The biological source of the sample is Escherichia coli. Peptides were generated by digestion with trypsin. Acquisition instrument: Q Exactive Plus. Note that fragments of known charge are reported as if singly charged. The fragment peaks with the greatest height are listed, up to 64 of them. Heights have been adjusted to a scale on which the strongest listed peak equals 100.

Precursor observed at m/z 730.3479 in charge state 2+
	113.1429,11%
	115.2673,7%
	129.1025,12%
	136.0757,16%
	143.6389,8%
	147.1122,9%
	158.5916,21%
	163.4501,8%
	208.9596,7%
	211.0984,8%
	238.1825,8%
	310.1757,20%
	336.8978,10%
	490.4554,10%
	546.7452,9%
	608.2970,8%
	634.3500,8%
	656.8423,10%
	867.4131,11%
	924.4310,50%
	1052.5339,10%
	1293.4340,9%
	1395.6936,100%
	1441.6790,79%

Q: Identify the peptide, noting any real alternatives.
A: M[Oxidation]PYKGSVENGAYK (99%)

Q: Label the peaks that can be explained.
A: 129.1025 y1-H2O+, 136.0757 Y immonium, 147.1122 y1+, 310.1757 y2+, 608.2970 y11++, 656.8423 y12++, 867.4131 y8+, 924.4310 y9+, 1052.5339 y10+

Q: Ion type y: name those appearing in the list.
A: y1, y2, y8, y9, y10, y11 and y12.

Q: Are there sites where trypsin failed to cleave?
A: No cut occurred after K4, so the count is 1.